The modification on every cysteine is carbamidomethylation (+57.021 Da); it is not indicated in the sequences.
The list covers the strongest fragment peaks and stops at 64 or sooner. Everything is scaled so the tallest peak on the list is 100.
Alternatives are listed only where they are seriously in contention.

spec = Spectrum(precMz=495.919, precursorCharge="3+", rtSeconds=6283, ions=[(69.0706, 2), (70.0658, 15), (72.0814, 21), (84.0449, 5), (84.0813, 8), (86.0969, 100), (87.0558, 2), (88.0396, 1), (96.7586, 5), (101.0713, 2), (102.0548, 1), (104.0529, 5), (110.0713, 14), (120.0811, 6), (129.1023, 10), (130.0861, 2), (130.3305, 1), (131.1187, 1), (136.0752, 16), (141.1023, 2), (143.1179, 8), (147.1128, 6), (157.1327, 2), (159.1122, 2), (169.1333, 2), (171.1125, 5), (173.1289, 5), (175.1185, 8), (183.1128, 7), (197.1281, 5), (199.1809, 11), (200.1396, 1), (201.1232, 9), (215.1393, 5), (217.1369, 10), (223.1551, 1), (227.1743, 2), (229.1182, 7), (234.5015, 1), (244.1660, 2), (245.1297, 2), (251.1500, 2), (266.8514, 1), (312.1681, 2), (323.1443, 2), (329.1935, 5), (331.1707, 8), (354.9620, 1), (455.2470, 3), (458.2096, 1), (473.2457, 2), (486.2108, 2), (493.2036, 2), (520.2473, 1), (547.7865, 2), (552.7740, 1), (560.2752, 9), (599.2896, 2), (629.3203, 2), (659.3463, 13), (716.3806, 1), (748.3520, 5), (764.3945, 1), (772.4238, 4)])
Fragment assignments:
m/z 86.0969: immonium L/I
m/z 72.0814: immonium V
m/z 136.0752: immonium Y
m/z 70.0658: immonium P
m/z 110.0713: immonium H
m/z 659.3463: y7
m/z 560.2752: y6
m/z 201.1232: a2
m/z 175.1185: y1
m/z 229.1182: b2
m/z 84.0449: immonium Q-17
m/z 329.1935: y3
m/z 772.4238: y8
m/z 455.2470: y9^2
m/z 251.1500: HI internal
m/z 473.2457: y5
m/z 101.0713: immonium Q
m/z 629.3203: y12^2
m/z 323.1443: GQH internal
m/z 486.2108: YGQH internal
m/z 312.1681: y3-17
m/z 547.7865: y11^2
m/z 223.1551: HI-28 internal
m/z 88.0396: immonium D
Hits:
* LDYGQHIVSGSPGR | 99%
Modified residues: none; Calculated monoisotopic mass: 1484.7372 Da; Intensity explained: 63%; From protein: RNA helicase (TRIADDRAFT_38398, B3SAG4); Location: 143-156; Measured neutral mass: 1484.735 Da; Residues whose order the peaks leave open: L1-D2, G4-Q5, G10-S11, P12-G13

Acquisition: The origin of the sample is Trichoplax sp. H2. Sample conditions: material: whole animals. Proteins were proteolysed with trypsin. Fragmentation: HCD; instrument: Q Exactive.